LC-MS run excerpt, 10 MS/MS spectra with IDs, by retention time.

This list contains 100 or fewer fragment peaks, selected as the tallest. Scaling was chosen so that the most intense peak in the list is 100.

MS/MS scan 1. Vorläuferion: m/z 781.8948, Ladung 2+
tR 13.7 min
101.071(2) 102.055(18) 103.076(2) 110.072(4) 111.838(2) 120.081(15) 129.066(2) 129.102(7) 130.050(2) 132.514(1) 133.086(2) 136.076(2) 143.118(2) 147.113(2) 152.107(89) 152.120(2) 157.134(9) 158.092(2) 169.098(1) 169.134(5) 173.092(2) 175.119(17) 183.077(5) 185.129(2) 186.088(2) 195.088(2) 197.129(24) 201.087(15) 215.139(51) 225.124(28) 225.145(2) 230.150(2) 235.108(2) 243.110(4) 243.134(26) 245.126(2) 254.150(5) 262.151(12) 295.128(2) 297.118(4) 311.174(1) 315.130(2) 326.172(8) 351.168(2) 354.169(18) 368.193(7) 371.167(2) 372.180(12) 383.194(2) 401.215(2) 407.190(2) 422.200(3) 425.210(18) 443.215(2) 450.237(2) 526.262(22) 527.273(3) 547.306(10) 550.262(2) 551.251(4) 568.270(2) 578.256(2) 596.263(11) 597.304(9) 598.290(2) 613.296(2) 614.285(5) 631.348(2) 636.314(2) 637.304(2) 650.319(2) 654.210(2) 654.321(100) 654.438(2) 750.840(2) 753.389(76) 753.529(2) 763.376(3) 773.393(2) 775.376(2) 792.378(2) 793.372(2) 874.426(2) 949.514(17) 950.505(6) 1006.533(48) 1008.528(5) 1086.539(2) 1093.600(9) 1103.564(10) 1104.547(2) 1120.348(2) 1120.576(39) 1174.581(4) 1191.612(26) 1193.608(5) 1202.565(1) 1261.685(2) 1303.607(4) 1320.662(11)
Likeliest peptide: ELEANGK[+68.0262]VGATYSR
Confidence in the match: 99%
Alternatives: -
Marked peaks:
654.321: y6
753.389: y7
215.139: a2
1006.533: y9
1120.576: y10
225.124: b2-H2O
1191.612: y11
243.134: b2
526.262: y4
354.169: b3-H2O
425.210: y3
102.055: a1
175.119: y1
949.514: y8
201.087: int EA
372.180: b3
262.151: y2
596.263: b6-H2O
1320.662: y12
1103.564: y10-NH3
597.304: y5
368.193: y7-H2O(2+)
183.077: int EA-H2O
254.150: int GK[+68.0262]
614.285: b6
1174.581: y11-NH3
297.118: int EAN-H2O
243.110: int ANG
793.372: b7-NH3
443.215: b4
136.076: imm Y
315.130: int EAN
186.088: int AN
129.066: int GA
101.071: int GA-CO
158.092: y1-NH3
173.092: int AT
245.126: y2-NH3
636.314: y6-H2O

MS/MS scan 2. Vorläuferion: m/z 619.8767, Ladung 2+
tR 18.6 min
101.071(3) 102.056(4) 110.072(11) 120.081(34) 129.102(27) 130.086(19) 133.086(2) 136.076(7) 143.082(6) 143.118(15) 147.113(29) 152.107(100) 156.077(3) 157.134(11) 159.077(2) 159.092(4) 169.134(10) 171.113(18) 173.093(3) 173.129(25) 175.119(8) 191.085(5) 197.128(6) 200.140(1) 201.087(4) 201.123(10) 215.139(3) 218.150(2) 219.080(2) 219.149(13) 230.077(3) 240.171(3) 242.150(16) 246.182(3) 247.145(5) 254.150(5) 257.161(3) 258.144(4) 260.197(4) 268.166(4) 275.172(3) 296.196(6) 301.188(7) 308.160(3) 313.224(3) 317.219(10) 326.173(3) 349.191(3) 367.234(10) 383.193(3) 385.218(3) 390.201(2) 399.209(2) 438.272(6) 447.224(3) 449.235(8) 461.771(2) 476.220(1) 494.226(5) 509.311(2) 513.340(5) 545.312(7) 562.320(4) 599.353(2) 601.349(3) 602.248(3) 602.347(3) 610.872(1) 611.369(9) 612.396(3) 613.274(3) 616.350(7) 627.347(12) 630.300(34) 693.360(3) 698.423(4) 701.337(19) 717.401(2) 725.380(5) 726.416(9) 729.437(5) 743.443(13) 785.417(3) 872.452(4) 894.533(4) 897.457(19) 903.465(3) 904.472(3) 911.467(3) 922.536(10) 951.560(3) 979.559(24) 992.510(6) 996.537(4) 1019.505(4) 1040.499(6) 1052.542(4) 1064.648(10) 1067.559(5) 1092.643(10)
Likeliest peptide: RVEIEVK[+68.0262]GIK
Confidence in the match: 99%
Alternatives: -
Marked peaks:
147.113: y1
129.102: y1-H2O
979.559: b8
130.086: y1-NH3
627.347: b5
1064.648: a9
317.219: y3
1092.643: b9
922.536: b7
726.416: b6
611.369: precursor-NH3(2+)
513.340: y4
102.056: imm E
260.197: y2
698.423: a6
951.560: a8
385.218: b3
599.353: a5
461.771: b7(2+)
610.872: precursor-H2O(2+)

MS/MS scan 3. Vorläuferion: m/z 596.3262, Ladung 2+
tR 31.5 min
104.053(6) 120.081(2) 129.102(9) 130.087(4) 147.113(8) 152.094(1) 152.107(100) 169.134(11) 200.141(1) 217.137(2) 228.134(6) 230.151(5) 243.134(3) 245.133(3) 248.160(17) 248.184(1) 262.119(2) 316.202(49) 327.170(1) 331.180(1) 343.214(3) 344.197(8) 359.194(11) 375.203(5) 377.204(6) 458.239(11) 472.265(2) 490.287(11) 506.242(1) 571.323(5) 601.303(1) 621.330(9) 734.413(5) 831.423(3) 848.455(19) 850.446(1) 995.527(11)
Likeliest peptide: K[+68.0262]FNLMLETK
Confidence in the match: 99%
Alternatives: -
Marked peaks:
316.202: a2
848.455: y7
248.160: y2
359.194: y3-H2O
490.287: y4
458.239: b3
169.134: a1
995.527: y8
621.330: y5
129.102: y1-H2O
344.197: b2
147.113: y1
104.053: imm M
228.134: int NL
377.204: y3
734.413: y6
230.151: y2-H2O
375.203: int FNL
571.323: b4
130.087: y1-NH3
245.133: int LM
243.134: int LE
831.423: y7-NH3
262.119: int FN
120.081: imm F
217.137: int LM-CO
327.170: b2-NH3
200.141: int NL-CO
506.242: int FNLM

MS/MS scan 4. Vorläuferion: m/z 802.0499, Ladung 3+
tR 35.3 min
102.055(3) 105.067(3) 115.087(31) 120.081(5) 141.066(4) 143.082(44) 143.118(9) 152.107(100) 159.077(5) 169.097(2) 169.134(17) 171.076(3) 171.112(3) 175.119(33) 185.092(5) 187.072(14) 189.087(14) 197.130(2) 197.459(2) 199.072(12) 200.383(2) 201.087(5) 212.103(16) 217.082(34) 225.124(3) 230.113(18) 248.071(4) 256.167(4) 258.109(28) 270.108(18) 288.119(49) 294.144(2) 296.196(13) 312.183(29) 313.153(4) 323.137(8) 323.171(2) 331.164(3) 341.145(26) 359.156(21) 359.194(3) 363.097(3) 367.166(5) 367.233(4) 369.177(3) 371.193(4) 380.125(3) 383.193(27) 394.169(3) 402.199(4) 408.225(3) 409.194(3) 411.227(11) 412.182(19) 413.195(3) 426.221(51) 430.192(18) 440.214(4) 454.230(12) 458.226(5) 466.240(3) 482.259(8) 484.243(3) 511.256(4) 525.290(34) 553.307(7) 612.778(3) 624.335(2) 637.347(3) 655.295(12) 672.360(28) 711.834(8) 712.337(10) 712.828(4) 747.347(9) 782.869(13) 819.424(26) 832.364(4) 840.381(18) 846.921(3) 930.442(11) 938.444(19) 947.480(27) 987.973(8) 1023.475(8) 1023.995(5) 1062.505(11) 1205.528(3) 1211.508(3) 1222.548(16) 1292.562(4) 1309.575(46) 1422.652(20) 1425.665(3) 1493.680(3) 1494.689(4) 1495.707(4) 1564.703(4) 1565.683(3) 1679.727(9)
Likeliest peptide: AASEAVK[+68.0262]DAALSC[+57.0215]DQFFVNHR
Confidence in the match: 99%
Alternatives: -
Marked peaks:
426.221: y3
288.119: int ASE
1309.575: y10
143.082: b2
525.290: y4
217.082: int SE
175.119: y1
115.087: a2
312.183: y2
672.360: y5
258.109: int DAA
947.480: y7
383.193: int K[+68.0262]DA
819.424: y6
341.145: b4-H2O
359.156: b4
1422.652: y11
412.182: b5-H2O
938.444: y15(2+)
840.381: y14(2+)
430.192: b5
230.113: b3
270.108: int ASE-H2O
212.103: b3-H2O
1222.548: y9
189.087: int SE-CO
187.072: int DA
296.196: int VK[+68.0262]
782.869: y13(2+)
454.230: int K[+68.0262]DAA
655.295: y10(2+)
199.072: int SE-H2O
1062.505: y8
411.227: int VK[+68.0262]D
930.442: y7-NH3
712.337: y11(2+)+i
143.118: int AV-CO
747.347: y12(2+)
1679.727: y14
482.259: int AVK[+68.0262]D
987.973: y16(2+)
711.834: y11(2+)
120.081: imm F
201.087: int EA
159.077: int AS
1564.703: y13
367.233: int AVK[+68.0262]
248.071: int SC[+57.0215]
1494.689: y12+i
371.193: int DAAL
141.066: int AS-H2O
511.256: b6-H2O
1292.562: y10-NH3
402.199: a5
256.167: int AAL
1205.528: y9-NH3
363.097: int SC[+57.0215]D
409.194: y3-NH3
1493.680: y12
102.055: imm E
171.112: int AV
331.164: a4

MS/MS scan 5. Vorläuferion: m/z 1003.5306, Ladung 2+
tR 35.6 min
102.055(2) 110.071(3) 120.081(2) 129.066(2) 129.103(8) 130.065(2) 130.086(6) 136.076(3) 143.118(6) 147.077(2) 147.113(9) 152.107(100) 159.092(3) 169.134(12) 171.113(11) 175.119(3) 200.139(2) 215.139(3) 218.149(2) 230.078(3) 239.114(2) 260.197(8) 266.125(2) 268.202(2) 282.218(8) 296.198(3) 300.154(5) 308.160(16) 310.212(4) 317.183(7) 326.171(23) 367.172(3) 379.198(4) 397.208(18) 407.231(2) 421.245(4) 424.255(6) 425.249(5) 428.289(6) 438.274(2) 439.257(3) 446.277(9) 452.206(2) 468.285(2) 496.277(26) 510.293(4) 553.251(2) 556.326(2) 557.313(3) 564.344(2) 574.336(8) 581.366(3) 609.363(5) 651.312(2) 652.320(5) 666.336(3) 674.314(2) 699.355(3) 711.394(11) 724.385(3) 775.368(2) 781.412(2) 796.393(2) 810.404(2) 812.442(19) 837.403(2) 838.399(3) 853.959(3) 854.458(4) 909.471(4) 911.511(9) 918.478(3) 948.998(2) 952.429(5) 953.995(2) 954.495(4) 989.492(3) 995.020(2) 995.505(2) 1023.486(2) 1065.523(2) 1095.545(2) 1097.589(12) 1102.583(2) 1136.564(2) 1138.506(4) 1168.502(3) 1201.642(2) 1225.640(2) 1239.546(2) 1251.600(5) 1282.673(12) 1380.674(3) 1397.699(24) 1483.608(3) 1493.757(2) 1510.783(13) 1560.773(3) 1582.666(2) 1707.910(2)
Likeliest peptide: VAEK[+68.0262]IDGQWVTHQWLK
Confidence in the match: 99%
Alternatives: -
Marked peaks:
496.277: b4
1397.699: y11
812.442: y6
397.208: int AEK[+68.0262]
1510.783: y12
1282.673: y10
1097.589: y8
711.394: y5
171.113: b2
911.511: y7
446.277: y3
147.113: y1
574.336: y4
129.103: y1-H2O
260.197: y2
130.086: y1-NH3
143.118: a2
609.363: b5
300.154: b3
510.293: int AEK[+68.0262]I
909.471: b8
854.458: y13(2+)+i
379.198: int AEK[+68.0262]-H2O
421.245: int EK[+68.0262]I-H2O
954.495: y15(2+)+i
1380.674: y11-NH3
110.071: imm H
724.385: b6
853.959: y13(2+)
159.092: imm W
918.478: y14(2+)
367.172: int THQ
557.313: y4-NH3
439.257: int EK[+68.0262]I
581.366: a5
699.355: y11(2+)
1560.773: b13
553.251: int THQW
1095.545: b9
102.055: imm E
953.995: y15(2+)
468.285: a4
556.326: y4-H2O
1225.640: y9
781.412: b7
995.020: precursor-NH3(2+)
452.206: int HQW
1493.757: y12-NH3

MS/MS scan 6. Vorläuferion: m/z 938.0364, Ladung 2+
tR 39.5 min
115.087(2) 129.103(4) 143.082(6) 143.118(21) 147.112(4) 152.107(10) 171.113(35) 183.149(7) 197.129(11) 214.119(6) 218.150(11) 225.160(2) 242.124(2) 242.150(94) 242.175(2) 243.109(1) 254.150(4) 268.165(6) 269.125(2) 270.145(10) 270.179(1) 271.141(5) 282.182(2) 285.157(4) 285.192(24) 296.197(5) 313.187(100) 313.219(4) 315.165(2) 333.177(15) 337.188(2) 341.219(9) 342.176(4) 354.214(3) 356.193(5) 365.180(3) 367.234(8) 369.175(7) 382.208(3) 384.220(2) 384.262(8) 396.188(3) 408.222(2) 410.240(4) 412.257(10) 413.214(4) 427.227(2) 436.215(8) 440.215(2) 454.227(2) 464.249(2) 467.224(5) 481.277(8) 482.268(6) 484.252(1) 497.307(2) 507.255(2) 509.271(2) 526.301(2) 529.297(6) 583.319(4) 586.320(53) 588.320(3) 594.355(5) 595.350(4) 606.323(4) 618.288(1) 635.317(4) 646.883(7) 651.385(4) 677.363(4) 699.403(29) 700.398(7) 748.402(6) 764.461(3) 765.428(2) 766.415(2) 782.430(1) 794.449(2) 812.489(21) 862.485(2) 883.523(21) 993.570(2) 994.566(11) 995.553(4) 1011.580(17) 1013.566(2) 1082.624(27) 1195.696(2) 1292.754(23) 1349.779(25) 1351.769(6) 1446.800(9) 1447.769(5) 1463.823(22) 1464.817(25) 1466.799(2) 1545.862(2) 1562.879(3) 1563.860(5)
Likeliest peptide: AVAAVNGPIAQALIGK[+68.0262]DAK
Confidence in the match: 99%
Alternatives: -
Marked peaks:
313.187: b4
242.150: b3
586.320: y5
171.113: b2
699.403: y6
1082.624: y10
1464.817: y14+i
1349.779: y13
285.192: a4
1292.754: y12
1463.823: y14
143.118: a2
812.489: y7
883.523: y8
1011.580: y9
333.177: y3
218.150: y2
994.566: y9-NH3
412.257: b5
1446.800: y14-NH3
341.219: int VAAV
384.262: a5
367.234: int IGK[+68.0262]
481.277: int PIAQA
369.175: int GK[+68.0262]D
646.883: y12(2+)
529.297: y4
268.165: int GPI
143.082: int AA
214.119: int VN
356.193: int AAVN
271.141: int VNG
147.112: y1
285.157: int AVN
583.319: b7
129.103: y1-H2O
254.150: int GK[+68.0262]
410.240: int PIAQ
342.176: int AVNG
1562.879: y15
382.208: int NGPI
440.215: int GK[+68.0262]DA
1195.696: y11
282.182: int PIA
315.165: y3-H2O
1545.862: y15-NH3
269.125: int NGP
115.087: int AA-CO
526.301: b6
993.570: y9-H2O
509.271: b6-NH3

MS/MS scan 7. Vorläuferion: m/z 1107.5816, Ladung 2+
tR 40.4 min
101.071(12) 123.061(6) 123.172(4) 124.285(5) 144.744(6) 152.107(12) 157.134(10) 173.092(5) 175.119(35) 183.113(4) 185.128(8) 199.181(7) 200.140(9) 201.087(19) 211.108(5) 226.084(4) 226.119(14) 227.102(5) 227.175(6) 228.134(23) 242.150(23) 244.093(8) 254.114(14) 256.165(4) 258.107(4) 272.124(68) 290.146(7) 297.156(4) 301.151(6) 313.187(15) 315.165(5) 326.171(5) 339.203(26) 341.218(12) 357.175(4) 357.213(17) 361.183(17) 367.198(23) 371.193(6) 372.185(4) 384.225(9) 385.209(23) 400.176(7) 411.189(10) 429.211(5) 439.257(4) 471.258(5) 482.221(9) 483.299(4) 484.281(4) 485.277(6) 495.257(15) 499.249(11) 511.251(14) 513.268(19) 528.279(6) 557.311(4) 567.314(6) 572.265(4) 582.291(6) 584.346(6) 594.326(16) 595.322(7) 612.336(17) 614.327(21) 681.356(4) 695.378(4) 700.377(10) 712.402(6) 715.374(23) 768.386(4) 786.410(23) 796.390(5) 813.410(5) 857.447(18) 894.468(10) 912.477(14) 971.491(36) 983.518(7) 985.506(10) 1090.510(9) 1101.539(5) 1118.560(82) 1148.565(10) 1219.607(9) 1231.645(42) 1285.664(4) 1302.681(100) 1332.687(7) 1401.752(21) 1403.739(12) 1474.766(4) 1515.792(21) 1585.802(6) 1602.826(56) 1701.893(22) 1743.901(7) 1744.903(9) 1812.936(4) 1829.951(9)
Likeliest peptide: EAAIQVSNVAIFNAATGK[+68.0262]ADR
Confidence in the match: 99%
Alternatives: -
Marked peaks:
1302.681: y12
1118.560: y10
272.124: b3
1602.826: y15
1231.645: y11
971.491: y9
175.119: y1
367.198: b4-H2O
786.410: y7
385.209: b4
715.374: y6
228.134: int QV
242.150: int IQ
1701.893: y16
1401.752: y13
1515.792: y14
614.327: y5
513.268: b5
201.087: b2
857.447: y8
612.336: b6
361.183: y3
357.213: a4
594.326: b6-H2O
313.187: int AIQ
495.257: b5-H2O
254.114: b3-H2O
912.477: b9
341.218: int IQV
101.071: imm Q
894.468: b9-H2O
157.134: int AI-CO
384.225: int AAIQ
1829.951: y17
200.140: int QV-CO
185.128: int AI
290.146: y2
983.518: b10
1585.802: y15-NH3
301.151: int VSN
315.165: int QVS
1101.539: y10-NH3
796.390: b8-NH3
813.410: b8
429.211: int QVSN
173.092: a2
1285.664: y12-NH3
297.156: int QVS-H2O
1812.936: y17-NH3
256.165: int AAI
372.185: int SNVA
681.356: b7-H2O

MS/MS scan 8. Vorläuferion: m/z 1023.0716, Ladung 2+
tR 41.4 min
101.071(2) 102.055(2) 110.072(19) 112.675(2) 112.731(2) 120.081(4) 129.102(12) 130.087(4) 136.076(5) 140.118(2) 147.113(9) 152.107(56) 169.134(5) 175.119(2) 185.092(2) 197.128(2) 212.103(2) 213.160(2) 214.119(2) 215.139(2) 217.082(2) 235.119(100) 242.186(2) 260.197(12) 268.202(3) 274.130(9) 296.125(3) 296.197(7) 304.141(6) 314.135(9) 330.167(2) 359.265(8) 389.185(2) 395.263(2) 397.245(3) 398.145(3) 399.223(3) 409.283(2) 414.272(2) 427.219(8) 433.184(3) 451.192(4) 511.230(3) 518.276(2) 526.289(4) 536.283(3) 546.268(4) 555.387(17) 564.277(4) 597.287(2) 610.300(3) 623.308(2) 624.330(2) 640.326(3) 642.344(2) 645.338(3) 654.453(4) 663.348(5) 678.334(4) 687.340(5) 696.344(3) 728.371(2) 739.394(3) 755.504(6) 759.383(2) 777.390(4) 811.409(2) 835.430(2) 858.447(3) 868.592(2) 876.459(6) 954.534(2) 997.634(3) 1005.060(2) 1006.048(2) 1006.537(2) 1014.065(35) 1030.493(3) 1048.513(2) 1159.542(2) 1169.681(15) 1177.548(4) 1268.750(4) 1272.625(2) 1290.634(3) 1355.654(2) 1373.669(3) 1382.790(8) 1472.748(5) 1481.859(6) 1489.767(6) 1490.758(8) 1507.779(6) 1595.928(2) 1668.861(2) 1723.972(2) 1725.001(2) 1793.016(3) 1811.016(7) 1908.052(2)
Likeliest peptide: HPSEIVNVGDEITVK[+68.0262]VLK
Confidence in the match: 99%
Alternatives: -
Marked peaks:
235.119: b2
1014.065: precursor-H2O(2+)
110.072: imm H
555.387: y4
1169.681: y10
260.197: y2
129.102: y1-H2O
147.113: y1
314.135: int PSE
1382.790: y12
1490.758: b14
427.219: int PSEI
359.265: y3
1811.016: y16
296.197: int VK[+68.0262]
1481.859: y13
755.504: y6
876.459: b8
304.141: b3-H2O
663.348: b6
1472.748: b14-H2O
687.340: b13-H2O(2+)
564.277: b5
130.087: y1-NH3
451.192: b4
654.453: y5
1177.548: b11
526.289: int PSEIV
777.390: b7
1268.750: y11
546.268: b5-H2O
645.338: b6-H2O
997.634: y8
1793.016: y16-H2O
397.245: int TVK[+68.0262]
268.202: int VK[+68.0262]-CO
296.125: int PSE-H2O
1373.669: b13-H2O
1030.493: b10-H2O
858.447: b8-H2O
1290.634: b12
433.184: b4-H2O
536.283: a5
696.344: b13(2+)
954.534: y17(2+)
1048.513: b10
868.592: y7
1159.542: b11-H2O
330.167: int SEI
1723.972: y15
197.128: int IT-H2O
185.092: int PS
759.383: b7-H2O
1272.625: b12-H2O
395.263: int VK[+68.0262]V
835.430: b15-NH3(2+)
242.186: y2-H2O
214.119: int VN
217.082: int SE
409.283: int K[+68.0262]VL
1668.861: b15-H2O
215.139: int IT
102.055: imm E
213.160: int IV

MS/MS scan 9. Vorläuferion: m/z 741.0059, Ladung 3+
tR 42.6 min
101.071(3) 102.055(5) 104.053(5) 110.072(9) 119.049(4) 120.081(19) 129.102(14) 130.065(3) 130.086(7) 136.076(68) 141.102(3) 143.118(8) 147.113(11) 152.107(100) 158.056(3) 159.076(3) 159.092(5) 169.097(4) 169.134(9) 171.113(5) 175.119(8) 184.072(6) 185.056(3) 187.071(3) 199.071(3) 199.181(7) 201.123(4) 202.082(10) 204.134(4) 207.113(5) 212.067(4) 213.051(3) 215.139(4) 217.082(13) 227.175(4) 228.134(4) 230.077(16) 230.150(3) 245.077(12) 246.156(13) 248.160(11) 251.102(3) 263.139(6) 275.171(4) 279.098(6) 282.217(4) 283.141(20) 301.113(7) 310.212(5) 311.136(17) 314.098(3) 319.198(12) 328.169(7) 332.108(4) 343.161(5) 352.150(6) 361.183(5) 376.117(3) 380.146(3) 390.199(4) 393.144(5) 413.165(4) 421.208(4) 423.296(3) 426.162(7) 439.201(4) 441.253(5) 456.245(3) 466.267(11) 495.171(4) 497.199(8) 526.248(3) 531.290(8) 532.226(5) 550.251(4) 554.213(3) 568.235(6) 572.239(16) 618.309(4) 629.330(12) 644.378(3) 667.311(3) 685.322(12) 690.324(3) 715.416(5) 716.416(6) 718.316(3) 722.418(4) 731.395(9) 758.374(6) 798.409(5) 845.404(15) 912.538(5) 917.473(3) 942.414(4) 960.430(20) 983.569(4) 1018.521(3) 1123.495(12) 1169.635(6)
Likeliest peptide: DEMK[+68.0262]LINDAYDSEYFATK
Confidence in the match: 99%
Alternatives: -
Marked peaks:
136.076: imm Y
960.430: y8
120.081: imm F
572.239: b4
845.404: y7
129.102: y1-H2O
217.082: a2
685.322: b5
1123.495: y9
319.198: y3
245.077: b2
629.330: y5
147.113: y1
466.267: y4
248.160: y2
301.113: int NDA
130.086: y1-NH3
758.374: y6
798.409: b6
343.161: b5(2+)
102.055: imm E
104.053: imm M
441.253: int MK[+68.0262]L
942.414: y8-H2O
332.108: int DSE
495.171: int YDSE
314.098: int DSE-H2O
376.117: b3
456.245: int LIND
667.311: b5-H2O
423.296: int K[+68.0262]LI
230.150: y2-H2O
380.146: int SEY

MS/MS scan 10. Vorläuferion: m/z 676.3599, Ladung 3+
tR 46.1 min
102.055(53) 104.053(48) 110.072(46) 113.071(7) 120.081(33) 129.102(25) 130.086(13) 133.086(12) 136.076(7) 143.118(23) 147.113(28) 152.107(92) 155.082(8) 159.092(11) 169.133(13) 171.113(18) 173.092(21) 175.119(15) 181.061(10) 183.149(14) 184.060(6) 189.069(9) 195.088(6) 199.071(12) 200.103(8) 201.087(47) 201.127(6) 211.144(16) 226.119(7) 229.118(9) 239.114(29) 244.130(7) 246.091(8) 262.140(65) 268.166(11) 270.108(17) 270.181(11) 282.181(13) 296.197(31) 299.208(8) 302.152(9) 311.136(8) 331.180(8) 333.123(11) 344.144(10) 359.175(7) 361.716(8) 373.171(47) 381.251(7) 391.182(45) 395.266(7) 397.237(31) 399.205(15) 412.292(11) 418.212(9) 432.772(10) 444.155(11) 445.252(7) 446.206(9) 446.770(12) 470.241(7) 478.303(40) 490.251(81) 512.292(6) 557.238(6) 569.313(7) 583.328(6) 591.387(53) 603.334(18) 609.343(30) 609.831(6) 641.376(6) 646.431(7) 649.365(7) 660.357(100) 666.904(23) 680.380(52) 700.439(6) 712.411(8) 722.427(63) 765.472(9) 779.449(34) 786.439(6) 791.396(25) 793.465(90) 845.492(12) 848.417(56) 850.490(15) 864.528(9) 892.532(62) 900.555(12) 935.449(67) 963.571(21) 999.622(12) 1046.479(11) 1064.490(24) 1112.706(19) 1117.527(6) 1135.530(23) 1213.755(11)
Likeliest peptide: IPLAK[+68.0262]MAVAESGMGIVEDK
Confidence in the match: 98%
Alternatives: -
Marked peaks:
660.357: y6
793.465: b7
490.251: y4
935.449: y9
262.140: y2
722.427: b6
892.532: b8
848.417: y8
102.055: imm E
591.387: b5
680.380: int PLAK[+68.0262]MA
104.053: imm M
201.087: int AE
373.171: y3-H2O
391.182: y3
478.303: int PLAK[+68.0262]
296.197: b5(2+)
397.237: b7(2+)
609.343: int PLAK[+68.0262]M
147.113: y1
129.102: y1-H2O
791.396: y7
1064.490: y10
143.118: int AV-CO
1135.530: y11
963.571: b9
173.092: int AE-CO
171.113: int AV
603.334: y5
211.144: b2
399.205: int AK[+68.0262]M
183.149: a2
130.086: y1-NH3
282.181: int PLA
446.770: b8(2+)
1046.479: y10-H2O
270.181: int GIV
268.166: int AK[+68.0262]
333.123: int SGMG
344.144: int VED
229.118: int VE
302.152: int MAV
765.472: a7
189.069: int GM
361.716: b6(2+)
246.091: int GMG
244.130: y2-H2O
359.175: int GMGI
395.266: b4
470.241: int AK[+68.0262]MA
381.251: int LAK[+68.0262]
512.292: int LAK[+68.0262]M
609.831: b12-H2O(2+)
1117.527: y11-H2O

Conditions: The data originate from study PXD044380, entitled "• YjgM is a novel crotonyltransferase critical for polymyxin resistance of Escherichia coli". The biological material was derived from Escherichia coli. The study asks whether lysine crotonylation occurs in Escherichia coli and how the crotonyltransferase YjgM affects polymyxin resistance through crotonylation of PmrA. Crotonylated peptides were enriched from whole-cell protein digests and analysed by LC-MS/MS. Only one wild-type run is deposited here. Conditions of this sample: material: whole-cell protein; genotype: wild type; extract: crotonyl-lysine peptide enrichment. The protease here was trypsin. Peptides were fragmented with HCD and the spectra were recorded on Q Exactive.